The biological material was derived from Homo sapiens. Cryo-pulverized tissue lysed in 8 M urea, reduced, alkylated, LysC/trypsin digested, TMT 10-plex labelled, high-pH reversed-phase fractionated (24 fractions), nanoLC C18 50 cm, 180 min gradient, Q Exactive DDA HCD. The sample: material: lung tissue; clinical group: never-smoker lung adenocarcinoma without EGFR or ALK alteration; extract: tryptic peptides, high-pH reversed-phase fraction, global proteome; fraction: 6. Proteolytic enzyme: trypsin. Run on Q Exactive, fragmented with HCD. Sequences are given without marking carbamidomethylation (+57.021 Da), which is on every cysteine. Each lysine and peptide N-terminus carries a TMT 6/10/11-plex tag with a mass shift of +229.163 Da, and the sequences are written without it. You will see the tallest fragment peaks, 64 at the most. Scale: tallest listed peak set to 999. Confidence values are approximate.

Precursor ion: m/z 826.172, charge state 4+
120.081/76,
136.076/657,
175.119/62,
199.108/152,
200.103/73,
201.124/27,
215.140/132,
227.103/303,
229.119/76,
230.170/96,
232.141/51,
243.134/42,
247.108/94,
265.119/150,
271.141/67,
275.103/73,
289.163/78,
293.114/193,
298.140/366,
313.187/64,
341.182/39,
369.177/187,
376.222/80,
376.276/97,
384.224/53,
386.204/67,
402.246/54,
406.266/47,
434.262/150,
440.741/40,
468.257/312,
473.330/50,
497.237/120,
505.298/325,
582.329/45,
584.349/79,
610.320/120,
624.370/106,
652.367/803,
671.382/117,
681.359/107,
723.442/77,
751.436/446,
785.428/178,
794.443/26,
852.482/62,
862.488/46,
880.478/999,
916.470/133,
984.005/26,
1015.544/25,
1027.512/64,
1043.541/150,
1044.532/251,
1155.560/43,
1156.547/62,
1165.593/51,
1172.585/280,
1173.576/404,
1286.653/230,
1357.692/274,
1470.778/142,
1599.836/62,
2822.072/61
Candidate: GFAFVEYEVPEAAQLALEQM(+15.99)NSVMLGGR (about even, 60%); else GFAFVEYEVPEAAQLALEQMNSVM(+15.99)LGGR (less likely, 25%)
The fragments leave the site open.
Labelled peaks, assuming the first: F immonium (120.081); Y immonium (136.076); y1 (175.119); int(PE-CO) (199.108); int(AQ) (200.103); int(VE-CO) (201.124); int(LE-CO) (215.140); int(PE) (227.103); int(VE) (229.119); cleaved tag (230.170); y2 (232.141); int(LE) (243.134); int(EY-CO) (265.119); int(AAQ) (271.141); int(EY-H2O) (275.103); y3 (289.163); int(EY) (293.114); int(PEA) (298.140); int(AQL) (313.187); int(PEAA) (369.177); int(AAQL) (384.224); y4 (402.246); a2 (406.266); b2 (434.262); int(PEAAQ) (497.237); b3 (505.298); int(PEAAQL) (610.320); a4 (624.370); b4 (652.367); a5 (723.442); b5 (751.436); a6 (852.482); b6 (880.478); y9-CH4SO (916.470); a7 (1015.544); b7 (1043.541); y10-CH4SO (1044.532); b8 (1172.585); y11-CH4SO (1173.576); y12-CH4SO (1286.653); y13-CH4SO (1357.692); y14-CH4SO (1470.778)